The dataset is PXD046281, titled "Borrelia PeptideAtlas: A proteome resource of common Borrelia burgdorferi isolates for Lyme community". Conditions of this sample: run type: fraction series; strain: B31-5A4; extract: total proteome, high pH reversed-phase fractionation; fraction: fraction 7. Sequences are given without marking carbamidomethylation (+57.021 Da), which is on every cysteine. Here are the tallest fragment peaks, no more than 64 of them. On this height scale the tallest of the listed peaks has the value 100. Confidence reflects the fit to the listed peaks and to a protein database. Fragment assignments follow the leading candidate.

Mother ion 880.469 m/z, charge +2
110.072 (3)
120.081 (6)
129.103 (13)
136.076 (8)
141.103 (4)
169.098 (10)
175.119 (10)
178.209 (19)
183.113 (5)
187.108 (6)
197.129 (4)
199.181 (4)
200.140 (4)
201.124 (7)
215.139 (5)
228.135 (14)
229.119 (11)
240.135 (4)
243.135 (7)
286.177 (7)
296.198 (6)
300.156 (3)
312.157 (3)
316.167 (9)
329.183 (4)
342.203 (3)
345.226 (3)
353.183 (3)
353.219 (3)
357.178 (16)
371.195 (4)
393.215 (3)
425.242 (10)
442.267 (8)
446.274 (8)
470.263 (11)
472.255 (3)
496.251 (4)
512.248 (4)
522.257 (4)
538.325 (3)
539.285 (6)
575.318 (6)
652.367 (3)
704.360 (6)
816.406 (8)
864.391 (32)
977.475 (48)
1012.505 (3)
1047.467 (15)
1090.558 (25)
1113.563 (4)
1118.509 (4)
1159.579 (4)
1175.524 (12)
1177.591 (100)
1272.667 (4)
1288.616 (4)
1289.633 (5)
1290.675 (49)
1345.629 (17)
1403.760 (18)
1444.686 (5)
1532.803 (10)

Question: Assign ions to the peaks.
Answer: {"175.119": "y1", "183.113": "internal IS-H2O", "200.140": "a3", "201.124": "internal IS", "215.139": "internal EL-CO", "228.135": "b3", "229.119": "internal VE", "243.135": "internal EL", "300.156": "internal AVE", "329.183": "a4", "342.203": "internal VEL", "345.226": "y3", "357.178": "b4", "442.267": "a5", "446.274": "y4", "470.263": "b5", "575.318": "y5", "652.367": "b7-H2O", "704.360": "y6", "864.391": "y7", "977.475": "y8", "1090.558": "y9", "1159.579": "y10-H2O", "1177.591": "y10", "1272.667": "y11-H2O", "1290.675": "y11", "1403.760": "y12", "1532.803": "y13"}

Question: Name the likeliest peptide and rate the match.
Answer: GAVELISLICEETGIR
Posterior probability: 0.99

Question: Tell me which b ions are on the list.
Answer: b3, b4 and b5.

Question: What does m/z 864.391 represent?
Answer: The signal at m/z 864.391 is annotated y7: the last 7 residues (CEETGIR), charge 1+.